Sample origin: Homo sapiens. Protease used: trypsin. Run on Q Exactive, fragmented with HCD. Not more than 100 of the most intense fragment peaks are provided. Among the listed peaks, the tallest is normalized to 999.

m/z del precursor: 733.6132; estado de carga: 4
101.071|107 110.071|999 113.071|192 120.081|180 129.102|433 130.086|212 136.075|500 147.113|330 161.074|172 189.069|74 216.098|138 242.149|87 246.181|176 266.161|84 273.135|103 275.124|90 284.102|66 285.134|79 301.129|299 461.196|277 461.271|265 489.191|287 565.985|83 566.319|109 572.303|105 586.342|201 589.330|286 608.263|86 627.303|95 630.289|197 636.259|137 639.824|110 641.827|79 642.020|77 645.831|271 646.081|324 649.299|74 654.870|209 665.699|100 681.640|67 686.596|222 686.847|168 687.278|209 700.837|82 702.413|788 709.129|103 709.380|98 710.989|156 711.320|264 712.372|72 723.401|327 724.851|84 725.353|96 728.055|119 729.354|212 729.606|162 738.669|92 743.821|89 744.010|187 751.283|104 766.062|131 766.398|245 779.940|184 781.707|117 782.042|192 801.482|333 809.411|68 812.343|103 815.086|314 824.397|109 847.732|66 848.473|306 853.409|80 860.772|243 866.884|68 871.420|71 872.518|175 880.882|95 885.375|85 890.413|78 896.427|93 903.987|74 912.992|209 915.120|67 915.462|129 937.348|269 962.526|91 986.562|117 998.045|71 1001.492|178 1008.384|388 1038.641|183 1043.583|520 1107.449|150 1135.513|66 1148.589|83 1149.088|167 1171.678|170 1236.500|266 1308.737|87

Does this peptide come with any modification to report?
None to report.

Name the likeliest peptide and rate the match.
GMYHFDADAVEHLHHKGNAVLQSQVK, probability 0.99

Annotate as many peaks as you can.
| m/z | ion |
|---|---|
| 101.071 | Q immonium |
| 110.071 | H immonium |
| 120.081 | F immonium |
| 129.102 | y1-H2O |
| 130.086 | y1-NH3 |
| 136.075 | Y immonium |
| 147.113 | y1 |
| 161.074 | a2 |
| 189.069 | b2 |
| 216.098 | int QS |
| 242.149 | int LQ |
| 246.181 | y2 |
| 266.161 | int HK |
| 273.135 | int YH-CO |
| 275.124 | int HH |
| 285.134 | int HF |
| 301.129 | int YH |
| 461.196 | a4 |
| 461.271 | y4 |
| 489.191 | b4 |
| 565.985 | y15+++ |
| 566.319 | y15+++ isotope |
| 572.303 | y5-NH3 |
| 586.342 | y11++ |
| 589.330 | y5 |
| 608.263 | a5 |
| 630.289 | b16+++ |
| 636.259 | b5 |
| 642.020 | y17+++ |
| 645.831 | y23++++ |
| 646.081 | y23++++ isotope |
| 649.299 | b17+++ |
| 654.870 | y12++ |
| 665.699 | y18+++ |
| 686.596 | y24++++ |
| 686.847 | y24++++ isotope |
| 687.278 | b12++ |
| 702.413 | y6 |
| 710.989 | b19+++ |
| 711.320 | b19+++ isotope |
| 723.401 | y13++ |
| 729.354 | p-NH3++++ |
| 729.606 | p-NH3++++ isotope |
| 743.821 | b13++ |
| 744.010 | b20+++ |
| 751.283 | b6 |
| 766.062 | y21+++ |
| 766.398 | y21+++ isotope |
| 779.940 | y14++ |
| 781.707 | b21+++ |
| 782.042 | b21+++ isotope |
| 801.482 | y7 |
| 815.086 | y22+++ |
| 824.397 | b22+++ |
| 848.473 | y15++ |
| 853.409 | b23+++ |
| 860.772 | y23+++ |
| 872.518 | y8 |
| 880.882 | b15++ |
| 903.987 | y16-H2O++ |
| 912.992 | y16++ |
| 915.120 | y24+++ |
| 915.462 | y24+++ isotope |
| 937.348 | b8 |
| 962.526 | y17++ |
| 986.562 | y9 |
| 998.045 | y18++ |
| 1008.384 | b9 |
| 1043.583 | y10 |
| 1107.449 | b10 |
| 1148.589 | y21++ |
| 1149.088 | y21++ isotope |
| 1171.678 | y11 |
| 1236.500 | b11 |
| 1308.737 | y12 |